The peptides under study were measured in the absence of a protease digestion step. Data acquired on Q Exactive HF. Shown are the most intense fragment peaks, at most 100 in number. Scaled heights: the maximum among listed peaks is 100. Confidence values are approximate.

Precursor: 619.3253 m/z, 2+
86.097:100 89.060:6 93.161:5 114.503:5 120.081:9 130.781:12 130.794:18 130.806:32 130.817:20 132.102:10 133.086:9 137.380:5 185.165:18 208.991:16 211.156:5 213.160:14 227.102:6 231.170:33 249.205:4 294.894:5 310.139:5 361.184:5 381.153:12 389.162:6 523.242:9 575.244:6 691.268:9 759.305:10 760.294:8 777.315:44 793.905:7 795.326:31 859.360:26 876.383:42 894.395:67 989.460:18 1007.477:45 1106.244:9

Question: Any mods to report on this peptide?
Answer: No, none to report.

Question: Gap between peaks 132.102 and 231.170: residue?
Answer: The match is valine (V): gap 99.068, residue mass 99.068.

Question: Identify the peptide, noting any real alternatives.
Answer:
* QHDPETSVLVL [99%]

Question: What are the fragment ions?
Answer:
86.10: imm(L/I)
132.10: y1
213.16: y2-18
227.10: int. PE
231.17: y2
381.15: b3
389.16: b7-18^2+
691.27: b6-17
777.32: b7-18
795.33: b7
876.38: b8-18
894.40: b8
989.46: b9-18
1007.48: b9

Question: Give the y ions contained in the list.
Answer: y1 and y2.

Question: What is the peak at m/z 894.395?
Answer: mz=894.395; ion=b8; description=the first 8 residues (QHDPETSV), charge 1+

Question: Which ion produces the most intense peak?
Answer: m/z 86.097 is identified as imm(L/I), representing the immonium ion of leucine or isoleucine.

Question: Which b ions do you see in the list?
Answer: b3, b7, b8 and b9.